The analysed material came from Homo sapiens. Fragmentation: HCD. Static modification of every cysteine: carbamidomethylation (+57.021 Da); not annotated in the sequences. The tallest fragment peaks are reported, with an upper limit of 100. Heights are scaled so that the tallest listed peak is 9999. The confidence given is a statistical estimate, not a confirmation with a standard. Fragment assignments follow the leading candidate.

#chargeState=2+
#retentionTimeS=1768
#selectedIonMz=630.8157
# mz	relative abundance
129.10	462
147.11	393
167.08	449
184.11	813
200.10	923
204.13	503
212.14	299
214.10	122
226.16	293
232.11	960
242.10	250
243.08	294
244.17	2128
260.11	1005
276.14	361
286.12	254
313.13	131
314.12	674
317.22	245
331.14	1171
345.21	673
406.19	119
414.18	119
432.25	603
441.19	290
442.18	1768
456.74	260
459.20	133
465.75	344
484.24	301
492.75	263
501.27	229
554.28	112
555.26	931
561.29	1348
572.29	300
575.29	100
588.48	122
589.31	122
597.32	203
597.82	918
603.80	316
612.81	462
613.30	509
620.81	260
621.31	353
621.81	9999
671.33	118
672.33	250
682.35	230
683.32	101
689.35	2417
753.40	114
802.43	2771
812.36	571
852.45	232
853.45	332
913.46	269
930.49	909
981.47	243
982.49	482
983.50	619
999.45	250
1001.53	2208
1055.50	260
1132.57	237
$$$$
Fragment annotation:
- y_1, 147.11
- y_2, 244.17
- y_3, 345.21
- y_4, 432.25
- y_5, 561.29
- y_6, 689.35
- y_7, 802.43
- y_8, 930.49
- y_8^2, 465.75
- y_9, 1001.53
- y_9^2, 501.27
- y_10, 1132.57
- b_2, 260.11
- b_3, 331.14
- b_4, 459.20
- b_5, 572.29
- y_1-18, 129.10
- y_2-18, 226.16
- y_6-18, 671.33
- y_6-17, 672.33
- y_8-17, 913.46
- y_8-18^2, 456.74
- y_9-17^2, 492.75
- b_2-18, 242.10
- b_2-17, 243.08
- b_3-18, 313.13
- b_3-17, 314.12
- b_4-18, 441.19
- b_4-17, 442.18
- b_5-18, 554.28
- b_5-17, 555.26
- b_6-17, 683.32
- b_7-17, 812.36
- b_9-18, 999.45
- a_2, 232.11
- parent-18^2, 621.81
- internal AQ, 200.10
Sequence: QMAQLQESTPK
Probability correct: 0.99
PTMs: none | Calculated monoisotopic mass: 1259.6180 Da | Protein match: Protein FAM234B (FAM234B, A2RU67) | Measured neutral mass: 1259.617 Da | Stretches of unproven order: none